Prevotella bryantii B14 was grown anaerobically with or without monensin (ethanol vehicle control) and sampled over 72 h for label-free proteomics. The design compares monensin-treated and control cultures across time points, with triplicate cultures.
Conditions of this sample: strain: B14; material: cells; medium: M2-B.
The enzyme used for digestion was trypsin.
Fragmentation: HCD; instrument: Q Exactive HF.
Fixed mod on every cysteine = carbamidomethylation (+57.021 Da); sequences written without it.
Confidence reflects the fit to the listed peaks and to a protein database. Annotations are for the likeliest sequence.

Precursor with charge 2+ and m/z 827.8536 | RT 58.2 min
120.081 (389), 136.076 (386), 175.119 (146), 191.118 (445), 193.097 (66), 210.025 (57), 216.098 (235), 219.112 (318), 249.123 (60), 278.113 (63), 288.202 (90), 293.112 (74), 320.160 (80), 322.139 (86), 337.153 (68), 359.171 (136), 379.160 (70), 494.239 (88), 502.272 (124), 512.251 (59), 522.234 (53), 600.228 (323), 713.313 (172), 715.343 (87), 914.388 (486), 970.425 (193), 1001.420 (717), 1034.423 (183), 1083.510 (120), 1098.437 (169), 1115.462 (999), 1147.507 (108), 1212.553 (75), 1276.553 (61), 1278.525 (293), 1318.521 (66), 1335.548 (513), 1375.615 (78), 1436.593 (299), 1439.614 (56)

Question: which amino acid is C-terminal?
Arginine (R)

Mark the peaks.
imm. F 120.081
imm. Y 136.076
y1 175.119
b2 216.098
b3 379.160
y5 715.343
y8-CH4SO 970.425
y8 1034.423
y9-CH4SO 1083.510
y9 1147.507
y10-CH4SO 1212.553
y10 1276.553
y11-CH4SO 1375.615
y11 1439.614

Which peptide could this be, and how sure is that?
  SQYELGM[Oxidation]DYEFTR, 0.99

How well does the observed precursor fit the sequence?
Calc. m/z 827.8563, error -3.3 ppm.